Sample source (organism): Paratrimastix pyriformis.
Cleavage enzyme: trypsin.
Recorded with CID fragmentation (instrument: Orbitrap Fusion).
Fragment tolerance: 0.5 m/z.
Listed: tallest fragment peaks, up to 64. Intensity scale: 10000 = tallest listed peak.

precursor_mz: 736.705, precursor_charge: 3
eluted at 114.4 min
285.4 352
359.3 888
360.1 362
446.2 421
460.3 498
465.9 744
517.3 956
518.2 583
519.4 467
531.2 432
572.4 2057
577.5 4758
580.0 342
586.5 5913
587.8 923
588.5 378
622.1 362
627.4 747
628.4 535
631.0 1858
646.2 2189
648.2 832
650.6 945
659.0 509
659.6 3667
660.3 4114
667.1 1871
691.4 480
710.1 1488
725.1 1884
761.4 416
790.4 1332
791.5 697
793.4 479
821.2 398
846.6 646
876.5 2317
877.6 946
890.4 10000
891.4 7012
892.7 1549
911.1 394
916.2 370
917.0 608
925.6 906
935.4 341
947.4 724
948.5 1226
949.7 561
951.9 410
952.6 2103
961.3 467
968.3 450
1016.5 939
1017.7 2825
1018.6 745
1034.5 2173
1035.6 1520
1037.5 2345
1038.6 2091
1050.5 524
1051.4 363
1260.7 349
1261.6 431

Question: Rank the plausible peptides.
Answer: [+229.1629]-TSVMIDASHFPFEENVR (firm)

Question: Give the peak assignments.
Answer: 517.3 -> b3+ or y4+, 577.5 -> b9-H2O++, 586.5 -> b9++, 587.8 -> y9++, 646.2 -> y5+, 648.2 -> b4+, 660.3 -> b10++, 667.1 -> y11++, 761.4 -> b5+, 793.4 -> y6+, 876.5 -> b6+, 877.6 -> b6+ isotope, 890.4 -> y7+, 891.4 -> y7+ isotope, 911.1 -> b14++, 947.4 -> b7+, 1016.5 -> b8-H2O+, 1017.7 -> b16++, 1034.5 -> b8+, 1035.6 -> b8+ isotope, 1037.5 -> y8+, 1261.6 -> y10+

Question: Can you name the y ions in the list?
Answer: y5, y6, y7, y8, y9, y10 and y11.

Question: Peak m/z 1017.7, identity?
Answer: You are looking at b16++ at m/z 1017.7, which corresponds to the first 16 residues (TSVMIDASHFPFEENV), charge 2+.